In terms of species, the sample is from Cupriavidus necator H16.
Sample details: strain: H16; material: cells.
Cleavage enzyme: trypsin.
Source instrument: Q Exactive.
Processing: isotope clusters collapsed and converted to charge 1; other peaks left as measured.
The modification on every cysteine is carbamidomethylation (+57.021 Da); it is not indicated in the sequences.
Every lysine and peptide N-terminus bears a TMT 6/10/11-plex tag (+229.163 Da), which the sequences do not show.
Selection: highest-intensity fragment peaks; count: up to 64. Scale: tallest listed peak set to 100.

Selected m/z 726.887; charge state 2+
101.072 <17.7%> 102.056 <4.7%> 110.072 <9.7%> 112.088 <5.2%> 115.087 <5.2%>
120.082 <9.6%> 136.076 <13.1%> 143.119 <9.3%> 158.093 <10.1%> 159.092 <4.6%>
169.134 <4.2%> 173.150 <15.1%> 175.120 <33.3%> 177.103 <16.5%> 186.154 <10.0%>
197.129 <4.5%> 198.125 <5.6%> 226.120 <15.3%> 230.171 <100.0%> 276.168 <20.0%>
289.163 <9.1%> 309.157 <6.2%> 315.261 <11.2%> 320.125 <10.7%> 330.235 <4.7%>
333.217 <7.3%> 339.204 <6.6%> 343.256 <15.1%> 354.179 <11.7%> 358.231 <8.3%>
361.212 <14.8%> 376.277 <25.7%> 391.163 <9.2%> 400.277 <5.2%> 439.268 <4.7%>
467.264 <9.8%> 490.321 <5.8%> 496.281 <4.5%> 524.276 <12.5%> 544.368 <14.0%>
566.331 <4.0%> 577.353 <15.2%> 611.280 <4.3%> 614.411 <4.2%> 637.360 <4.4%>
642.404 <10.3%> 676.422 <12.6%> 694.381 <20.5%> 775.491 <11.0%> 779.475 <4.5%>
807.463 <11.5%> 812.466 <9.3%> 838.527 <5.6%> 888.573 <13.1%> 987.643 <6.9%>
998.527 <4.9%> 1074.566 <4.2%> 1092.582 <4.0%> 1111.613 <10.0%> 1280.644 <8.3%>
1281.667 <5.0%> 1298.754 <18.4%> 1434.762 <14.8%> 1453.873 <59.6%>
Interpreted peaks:
230.171,intact tag
175.120,y1
694.381,b4
276.168,y2
101.072,imm Q
361.212,b1
136.076,imm Y
524.276,b2
807.463,b5
158.093,y1-NH3
333.217,a1
112.088,imm R-NH3
102.056,imm E
779.475,a5
496.281,a2
637.360,b3
1074.566,y9-H2O
1092.582,y9
Top hit: MYIGIP(ox)QETR
How sure: more likely than not, 70%
Alternative assignments: anything else - less likely, 30%
Observed mass: 1451.759 Da